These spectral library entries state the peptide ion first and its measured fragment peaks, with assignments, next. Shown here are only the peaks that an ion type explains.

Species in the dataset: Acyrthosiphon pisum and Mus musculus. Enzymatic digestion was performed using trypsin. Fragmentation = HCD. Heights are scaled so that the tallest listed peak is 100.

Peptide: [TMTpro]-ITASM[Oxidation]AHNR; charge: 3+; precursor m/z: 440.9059
mz:110.071 ab:100 = Imm-H
mz:112.087 ab:6 = Imm-R-NH3
mz:158.092 ab:5 = y1-NH3
mz:175.119 ab:36 = y1
mz:209.103 ab:11 = AH internal
mz:213.614 ab:19 = y3²⁺
mz:249.133 ab:10 = y4²⁺
mz:272.136 ab:8 = y2-NH3
mz:289.162 ab:25 = y2
mz:305.215 ab:16 = tag ion
mz:334.167 ab:11 = y6-CH4SO²⁺
mz:366.167 ab:5 = y6²⁺
mz:390.304 ab:16 = a1
mz:409.195 ab:6 = y3-NH3
mz:418.299 ab:66 = b1
mz:419.573 ab:14 = prec-CH4SO³⁺
mz:426.221 ab:41 = y3
mz:480.231 ab:6 = y4-NH3
mz:497.258 ab:59 = y4
mz:501.336 ab:33 = b2-H2O
mz:519.346 ab:52 = b2
mz:562.389 ab:7 = a3
mz:572.373 ab:7 = b3-H2O
mz:580.295 ab:33 = y5-CH4SO
mz:590.384 ab:41 = b3
mz:644.291 ab:7 = y5
mz:649.421 ab:5 = a4
mz:659.405 ab:26 = b4-H2O
mz:667.327 ab:43 = y6-CH4SO
mz:677.416 ab:24 = b4
mz:731.326 ab:10 = y6
mz:738.364 ab:20 = y7-CH4SO
mz:760.452 ab:5 = b5-CH4SO
mz:802.362 ab:5 = y7
mz:839.412 ab:32 = y8-CH4SO
mz:903.410 ab:9 = y8
Assignment confidence: 0.99

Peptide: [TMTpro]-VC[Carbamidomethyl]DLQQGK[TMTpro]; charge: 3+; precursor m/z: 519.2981
mz:226.164 ab:3 = y1²⁺
mz:242.150 ab:1 = LQ internal
mz:254.674 ab:3 = y2²⁺
mz:276.065 ab:5 = C[Carbamidomethyl]D internal
mz:305.214 ab:10 = tag ion
mz:310.189 ab:1 = y3-NH3²⁺
mz:376.288 ab:4 = a1
mz:404.283 ab:25 = b1
mz:451.320 ab:13 = y1
mz:508.341 ab:41 = y2
mz:536.319 ab:1 = a2
mz:564.313 ab:9 = b2
mz:618.390 ab:3 = y3-H2O
mz:619.373 ab:12 = y3-NH3
mz:636.400 ab:17 = y3
mz:679.340 ab:100 = b3
mz:747.431 ab:6 = y4-NH3
mz:792.424 ab:17 = b4
mz:892.489 ab:1 = a5
mz:920.483 ab:5 = b5
Assignment confidence: 0.99

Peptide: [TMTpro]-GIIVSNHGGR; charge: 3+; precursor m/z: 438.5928
mz:110.071 ab:38 = Imm-H
mz:112.087 ab:3 = Imm-R-NH3
mz:158.092 ab:4 = y1-NH3
mz:175.119 ab:12 = y1
mz:195.088 ab:3 = HG internal
mz:213.614 ab:14 = y4²⁺
mz:232.141 ab:3 = y2
mz:252.109 ab:3 = NH internal
mz:262.122 ab:2 = y5-NH3²⁺
mz:270.636 ab:3 = y5²⁺
mz:272.136 ab:2 = y3-NH3
mz:289.162 ab:25 = y3
mz:305.215 ab:4 = tag ion
mz:305.638 ab:4 = y6-NH3²⁺
mz:314.152 ab:6 = y6²⁺
mz:321.131 ab:2 = SNH-H2O internal
mz:339.141 ab:3 = SNH internal
mz:362.236 ab:37 = b1
mz:363.686 ab:3 = y7²⁺
mz:409.195 ab:5 = y4-NH3
mz:426.221 ab:18 = y4
mz:447.325 ab:23 = a2
mz:475.320 ab:100 = b2
mz:523.238 ab:5 = y5-NH3
mz:540.264 ab:16 = y5
mz:560.409 ab:7 = a3
mz:588.404 ab:67 = b3
mz:609.286 ab:4 = y6-H2O
mz:610.269 ab:15 = y6-NH3
mz:627.296 ab:63 = y6
mz:687.473 ab:11 = b4
mz:708.354 ab:3 = y7-H2O
mz:709.338 ab:10 = y7-NH3
mz:726.364 ab:35 = y7
mz:756.493 ab:4 = b5-H2O
mz:774.505 ab:3 = b5
mz:822.422 ab:4 = y8-NH3
mz:839.448 ab:11 = y8
mz:888.548 ab:4 = b6
mz:952.537 ab:2 = y9
Assignment confidence: 0.99

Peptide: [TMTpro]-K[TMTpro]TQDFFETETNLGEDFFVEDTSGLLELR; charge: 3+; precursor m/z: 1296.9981
mz:120.081 ab:35 = Imm-F
mz:175.119 ab:53 = y1
mz:216.098 ab:12 = TN internal
mz:288.203 ab:36 = y2
mz:305.215 ab:26 = tag ion
mz:417.247 ab:17 = y3
mz:530.329 ab:13 = y4
mz:541.329 ab:87 = b4²⁺
mz:614.863 ab:43 = b5²⁺
mz:688.398 ab:59 = b6²⁺
mz:700.435 ab:22 = y6
mz:737.517 ab:24 = b1
mz:752.918 ab:76 = b7²⁺
mz:787.468 ab:20 = y7
mz:794.432 ab:13 = b8-H2O²⁺
mz:803.443 ab:42 = b8²⁺
mz:858.958 ab:30 = b9-H2O²⁺
mz:867.964 ab:57 = b9²⁺
mz:888.515 ab:100 = y8
mz:909.482 ab:25 = b10-H2O²⁺
mz:918.488 ab:43 = b10²⁺
mz:966.504 ab:31 = b11-H2O²⁺
mz:975.509 ab:77 = b11²⁺
mz:1003.542 ab:38 = y9
mz:1032.054 ab:24 = b12²⁺
mz:1081.651 ab:35 = b4
mz:1132.586 ab:70 = y10
mz:1182.595 ab:24 = b15²⁺
mz:1228.723 ab:18 = b5
mz:1231.654 ab:61 = y11
mz:1375.783 ab:15 = b6
mz:1378.722 ab:60 = y12
mz:1504.836 ab:16 = b7
mz:1525.791 ab:40 = y13
mz:1526.793 ab:43 = y13 M+1
mz:1640.818 ab:38 = y14
mz:1769.851 ab:13 = y15
mz:1826.882 ab:53 = y16
Assignment confidence: 0.99

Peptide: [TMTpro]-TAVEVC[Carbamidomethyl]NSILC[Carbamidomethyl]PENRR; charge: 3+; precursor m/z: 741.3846
mz:112.087 ab:19 = Imm-R-NH3
mz:175.119 ab:92 = y1
mz:223.135 ab:26 = y3²⁺
mz:305.215 ab:23 = tag ion
mz:406.263 ab:12 = b1
mz:445.263 ab:15 = y3
mz:477.299 ab:26 = b2
mz:576.368 ab:36 = b3
mz:654.332 ab:47 = y5-NH3
mz:671.359 ab:20 = y5
mz:705.411 ab:100 = b4
mz:735.711 ab:16 = prec-NH3³⁺
mz:759.369 ab:23 = y12²⁺
mz:759.871 ab:24 = y12²⁺ M+1
mz:804.479 ab:66 = b5
mz:814.362 ab:45 = y6-NH3
mz:831.389 ab:14 = y6
mz:908.942 ab:14 = y15²⁺
mz:909.444 ab:22 = y15²⁺ M+1
mz:927.447 ab:43 = y7-NH3
mz:944.474 ab:17 = y7
mz:964.509 ab:15 = b6
mz:1040.532 ab:13 = y8-NH3
mz:1127.565 ab:14 = y9-NH3
mz:1165.585 ab:12 = b8
mz:1241.614 ab:12 = y10-NH3
mz:1401.636 ab:19 = y11-NH3
Assignment confidence: 0.99